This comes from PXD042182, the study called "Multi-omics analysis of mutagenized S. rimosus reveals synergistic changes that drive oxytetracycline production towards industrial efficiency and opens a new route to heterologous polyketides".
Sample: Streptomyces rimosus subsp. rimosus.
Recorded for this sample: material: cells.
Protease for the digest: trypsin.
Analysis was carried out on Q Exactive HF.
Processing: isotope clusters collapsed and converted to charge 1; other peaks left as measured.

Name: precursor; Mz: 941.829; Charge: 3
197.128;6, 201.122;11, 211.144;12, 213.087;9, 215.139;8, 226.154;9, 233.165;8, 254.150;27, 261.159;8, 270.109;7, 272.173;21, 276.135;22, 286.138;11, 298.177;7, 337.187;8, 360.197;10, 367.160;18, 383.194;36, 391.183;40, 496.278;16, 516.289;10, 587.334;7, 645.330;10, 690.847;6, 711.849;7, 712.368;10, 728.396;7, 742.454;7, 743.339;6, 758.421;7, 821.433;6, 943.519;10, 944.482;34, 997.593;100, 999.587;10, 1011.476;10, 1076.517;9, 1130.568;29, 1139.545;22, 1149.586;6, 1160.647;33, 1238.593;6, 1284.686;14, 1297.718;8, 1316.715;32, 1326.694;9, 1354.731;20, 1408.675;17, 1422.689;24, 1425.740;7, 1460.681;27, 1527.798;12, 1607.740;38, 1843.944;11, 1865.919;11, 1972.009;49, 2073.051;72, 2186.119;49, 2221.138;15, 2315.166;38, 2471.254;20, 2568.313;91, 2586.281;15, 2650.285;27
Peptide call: AALPGVEITGATSETAGHYPLSLMAIPR, 99%
Modified residues: none
Monoisotopic mass: 2822.4637 Da
Matched intensity: 53%
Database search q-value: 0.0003
Neutral mass: 2822.465 Da
Fragment ions:
197.128	IT-H2O internal
201.122	LS internal
211.144	LP internal
215.139	IT internal
254.150	PGV internal
272.173	y2
286.138	GVE internal
298.177	PLS internal
383.194	PGVE internal
496.278	PGVEI internal
587.334	y5
997.593	y9
1149.586	y22-NH3 2+
1160.647	y10
1297.718	y11
1354.731	y12
1425.740	y13
1843.944	y17
1972.009	y19
2073.051	y20
2186.119	y21
2315.166	y22
2471.254	y24
2568.313	y25